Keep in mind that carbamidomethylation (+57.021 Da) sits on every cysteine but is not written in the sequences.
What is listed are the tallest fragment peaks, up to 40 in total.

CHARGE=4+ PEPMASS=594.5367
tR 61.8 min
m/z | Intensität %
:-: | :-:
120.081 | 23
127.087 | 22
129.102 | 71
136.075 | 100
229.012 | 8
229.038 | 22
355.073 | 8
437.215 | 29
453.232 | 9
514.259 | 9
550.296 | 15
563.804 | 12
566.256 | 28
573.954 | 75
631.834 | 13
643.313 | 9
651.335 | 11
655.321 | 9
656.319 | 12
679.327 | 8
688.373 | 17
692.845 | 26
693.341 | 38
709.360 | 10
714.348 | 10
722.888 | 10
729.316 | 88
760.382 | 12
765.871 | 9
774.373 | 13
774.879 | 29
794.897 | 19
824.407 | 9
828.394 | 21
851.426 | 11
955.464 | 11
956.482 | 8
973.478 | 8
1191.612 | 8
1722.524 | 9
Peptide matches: {"KERNDAKNAVEEYVYEFRD": 0.99}
Modified residues: none; Formula: C103H155N29O36; Error: -0.5 ppm; Bond coverage: 10 of 18; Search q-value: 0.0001; Source protein: Heat shock protein 105 kDa (HSPH1, Q92598); Protein positions: 629-647; Protein's organism: Homo sapiens; Precursor neutral mass: 2374.118 Da; Residues the ladder does not order: K1-D5, K7-N8, F17-D19
Peak labels: [(120.081, "imm(F)"), (136.075, "imm(Y)"), (437.215, "y3"), (514.259, "b9^2+"), (563.804, "b10^2+"), (566.256, "y4"), (643.313, "b5"), (692.845, "b12^2+"), (693.341, "b12^2+ isotope"), (714.348, "b6"), (729.316, "y5"), (765.871, "b13-NH3^2+"), (774.373, "b13^2+"), (828.394, "y6"), (956.482, "b8")]

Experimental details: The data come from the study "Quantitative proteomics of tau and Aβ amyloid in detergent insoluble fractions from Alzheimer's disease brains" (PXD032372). The sample was sourced from Homo sapiens. The digestion used Lys-N. Mass spectrometer Orbitrap Eclipse, fragmentation HCD.